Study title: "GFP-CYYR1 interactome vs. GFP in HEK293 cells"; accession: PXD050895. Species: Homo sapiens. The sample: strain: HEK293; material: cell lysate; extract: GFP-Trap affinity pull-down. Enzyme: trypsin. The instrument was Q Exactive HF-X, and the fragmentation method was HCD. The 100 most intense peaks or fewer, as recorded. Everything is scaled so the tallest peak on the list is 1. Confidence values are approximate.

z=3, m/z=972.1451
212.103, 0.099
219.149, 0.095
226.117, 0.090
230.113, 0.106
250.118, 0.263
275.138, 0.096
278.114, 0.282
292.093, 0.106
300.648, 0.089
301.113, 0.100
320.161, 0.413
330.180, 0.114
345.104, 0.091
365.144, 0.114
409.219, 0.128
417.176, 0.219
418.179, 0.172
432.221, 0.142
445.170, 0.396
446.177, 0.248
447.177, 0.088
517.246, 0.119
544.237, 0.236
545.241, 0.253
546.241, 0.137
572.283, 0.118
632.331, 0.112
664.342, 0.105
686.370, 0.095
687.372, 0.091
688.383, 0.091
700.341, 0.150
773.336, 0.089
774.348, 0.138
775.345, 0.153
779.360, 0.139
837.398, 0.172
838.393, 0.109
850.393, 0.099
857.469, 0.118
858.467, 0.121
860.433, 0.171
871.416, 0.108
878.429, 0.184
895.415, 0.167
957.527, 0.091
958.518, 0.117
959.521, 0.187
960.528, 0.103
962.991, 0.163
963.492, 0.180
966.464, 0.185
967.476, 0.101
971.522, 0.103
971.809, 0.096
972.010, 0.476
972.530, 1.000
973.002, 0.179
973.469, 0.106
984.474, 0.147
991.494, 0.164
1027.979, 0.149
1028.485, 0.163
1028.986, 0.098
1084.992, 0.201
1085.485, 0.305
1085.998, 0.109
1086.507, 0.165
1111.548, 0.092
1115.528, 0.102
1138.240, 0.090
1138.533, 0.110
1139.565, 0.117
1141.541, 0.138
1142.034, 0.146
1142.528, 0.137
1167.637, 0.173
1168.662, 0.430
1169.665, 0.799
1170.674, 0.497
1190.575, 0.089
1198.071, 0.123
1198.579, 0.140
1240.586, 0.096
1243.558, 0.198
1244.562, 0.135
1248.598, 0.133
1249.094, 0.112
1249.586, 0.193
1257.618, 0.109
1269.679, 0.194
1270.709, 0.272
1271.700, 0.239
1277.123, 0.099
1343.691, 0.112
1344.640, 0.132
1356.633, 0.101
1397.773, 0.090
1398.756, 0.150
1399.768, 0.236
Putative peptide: TAFVTLLNGEQAQNAIQMFHQYSFR
ID confidence: 0.99
Theoretical neutral mass: 2913.4232 Da | Error: -3.3 ppm | Intensity explained: 23% | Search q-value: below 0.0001 | From protein: Ribonucleoprotein PTB-binding 2 (RAVER2, Q9HCJ3) | Position in protein: 105-129 | Organism: Homo sapiens
Fragment annotation: b3 = 320.16 | y3 = 409.22 | y4 = 572.28 | y5 = 700.34 | y6 = 837.40 | precursor-NH3+++ = 966.46 | y7 = 984.47 | y17++ = 1027.98 | y17++ M+1 = 1028.49 | y17++ M+2 = 1028.99 | y18++ = 1084.99 | y18++ M+1 = 1085.49 | y8 = 1115.53 | y19++ = 1141.54 | y19++ M+1 = 1142.03 | y19++ M+2 = 1142.53 | y20++ = 1198.07 | y20++ M+1 = 1198.58 | y9 = 1243.56 | y9 M+1 = 1244.56 | y21++ = 1248.60 | y21++ M+1 = 1249.09 | y21++ M+2 = 1249.59 | y10 = 1356.63